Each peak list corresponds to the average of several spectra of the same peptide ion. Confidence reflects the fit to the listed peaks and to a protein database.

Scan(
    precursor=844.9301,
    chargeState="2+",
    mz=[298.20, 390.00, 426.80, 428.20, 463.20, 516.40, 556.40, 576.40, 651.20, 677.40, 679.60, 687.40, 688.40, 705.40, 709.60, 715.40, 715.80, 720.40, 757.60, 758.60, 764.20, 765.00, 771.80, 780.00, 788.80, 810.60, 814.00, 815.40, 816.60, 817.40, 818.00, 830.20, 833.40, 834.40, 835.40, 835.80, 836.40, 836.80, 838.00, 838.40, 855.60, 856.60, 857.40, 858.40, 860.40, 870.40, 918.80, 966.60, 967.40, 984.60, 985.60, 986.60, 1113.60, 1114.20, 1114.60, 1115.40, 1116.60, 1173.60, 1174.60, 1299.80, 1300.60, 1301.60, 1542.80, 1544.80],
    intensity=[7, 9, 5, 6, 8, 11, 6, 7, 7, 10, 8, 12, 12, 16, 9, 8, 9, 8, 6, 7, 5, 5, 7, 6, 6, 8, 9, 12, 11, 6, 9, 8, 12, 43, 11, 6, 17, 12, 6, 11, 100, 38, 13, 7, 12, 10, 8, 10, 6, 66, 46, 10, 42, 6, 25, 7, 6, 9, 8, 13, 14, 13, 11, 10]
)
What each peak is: 516.40 -> y_5, 758.60 -> y_7 +EI, 855.60 -> y_8 +P, 428.20 -> y_8²⁺, 984.60 -> y_9 +E, 1113.60 -> y_10 +E, 1299.80 -> y_11 +W, 576.40 -> b_4, 705.40 -> b_5 +E, 834.40 -> b_6 +E, 1173.60 -> b_9 +PEI, 1542.80 -> b_13, 966.60 -> y_9-H2O, 687.40 -> b_5-H2O, 677.40 -> a_5, 835.40 -> b_6 isotope, 856.60 -> y_8 isotope, 967.40 -> y_9-H2O isotope, 985.60 -> y_9 isotope, 1174.60 -> b_9 isotope
ID: LFEWEEPEIQAGLK
Confidence: almost certain, 99%
Also possible: none
PTMs: none | Cleavages seen: 7 of 13 | Order taken from the database: L1-E3, E8-I9, Q10-L13

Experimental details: organism=Danio rerio. The data were collected using CID fragmentation. Fragment masses are of low resolution, good to about 0.5 m/z.